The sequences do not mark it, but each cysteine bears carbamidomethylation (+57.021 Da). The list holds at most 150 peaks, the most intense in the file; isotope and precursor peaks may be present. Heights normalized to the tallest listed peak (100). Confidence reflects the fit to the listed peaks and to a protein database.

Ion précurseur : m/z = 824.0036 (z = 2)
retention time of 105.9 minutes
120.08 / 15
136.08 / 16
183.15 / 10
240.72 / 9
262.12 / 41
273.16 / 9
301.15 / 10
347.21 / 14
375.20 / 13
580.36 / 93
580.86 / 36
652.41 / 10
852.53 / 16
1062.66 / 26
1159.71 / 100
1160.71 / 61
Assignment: GFGLLPPIVTPPGLLR
Match probability: 90%
PTMs: none; Mass error: +0.4 ppm; Cleavages seen: 6 of 15; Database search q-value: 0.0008
Fragment ions: 120.08 -> F immonium; 262.12 -> b3; 347.21 -> a4; 375.20 -> b4; 580.36 -> y11++; 580.86 -> y11++ isotope; 652.41 -> y6; 852.53 -> y8; 1062.66 -> y10; 1159.71 -> y11; 1160.71 -> y11 isotope

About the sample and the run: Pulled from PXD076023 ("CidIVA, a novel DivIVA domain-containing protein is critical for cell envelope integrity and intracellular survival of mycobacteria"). Recorded for this sample: organism: Mycobacterium smegmatis; material: cell lysate immunoprecipitate; treatment: anti-FLAG pull-down; time: 12 h growth. The digestion used trypsin. These are HCD spectra acquired on orbitrap.